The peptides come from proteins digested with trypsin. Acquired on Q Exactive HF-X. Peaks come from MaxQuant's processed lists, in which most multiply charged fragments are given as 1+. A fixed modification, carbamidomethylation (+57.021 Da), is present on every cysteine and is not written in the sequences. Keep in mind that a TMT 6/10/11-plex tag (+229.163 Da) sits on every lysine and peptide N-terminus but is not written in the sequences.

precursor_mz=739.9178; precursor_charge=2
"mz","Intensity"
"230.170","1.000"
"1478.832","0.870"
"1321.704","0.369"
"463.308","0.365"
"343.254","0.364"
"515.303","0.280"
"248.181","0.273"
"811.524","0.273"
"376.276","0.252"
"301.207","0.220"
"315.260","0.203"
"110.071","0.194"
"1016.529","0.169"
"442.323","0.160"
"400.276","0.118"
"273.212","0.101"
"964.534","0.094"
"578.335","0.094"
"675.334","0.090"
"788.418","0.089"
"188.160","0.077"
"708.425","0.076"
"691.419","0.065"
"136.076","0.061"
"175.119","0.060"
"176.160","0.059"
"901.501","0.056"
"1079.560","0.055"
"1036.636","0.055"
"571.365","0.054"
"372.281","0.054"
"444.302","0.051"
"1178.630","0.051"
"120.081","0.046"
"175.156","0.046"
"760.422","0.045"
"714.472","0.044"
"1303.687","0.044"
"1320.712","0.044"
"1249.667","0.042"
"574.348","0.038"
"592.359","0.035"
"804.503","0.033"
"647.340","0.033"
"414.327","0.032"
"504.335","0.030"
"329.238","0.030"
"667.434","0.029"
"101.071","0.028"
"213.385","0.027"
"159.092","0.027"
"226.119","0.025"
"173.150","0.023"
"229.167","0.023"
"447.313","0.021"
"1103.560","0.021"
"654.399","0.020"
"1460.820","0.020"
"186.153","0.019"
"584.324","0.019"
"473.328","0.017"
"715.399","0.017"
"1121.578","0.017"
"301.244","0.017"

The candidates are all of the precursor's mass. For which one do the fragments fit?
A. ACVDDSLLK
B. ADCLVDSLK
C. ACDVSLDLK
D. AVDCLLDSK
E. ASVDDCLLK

Choice D, AVDCLLDSK. Matches among the b and y ions: 6 for A, 6 for B, 6 for C, 16 for D and 4 for E.

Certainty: 99%
Peak assignments:
230.170,tag ion
1478.832,precursor
463.308,y2
515.303,b3
376.276,y1
301.207,b1
1016.529,b7
400.276,b2
273.212,a1
964.534,y6
578.335,y3
675.334,b4
788.418,b5
691.419,y4
901.501,b6
1079.560,y7
372.281,a2
1178.630,y8
760.422,a5
804.503,y5
647.340,a4
1103.560,b8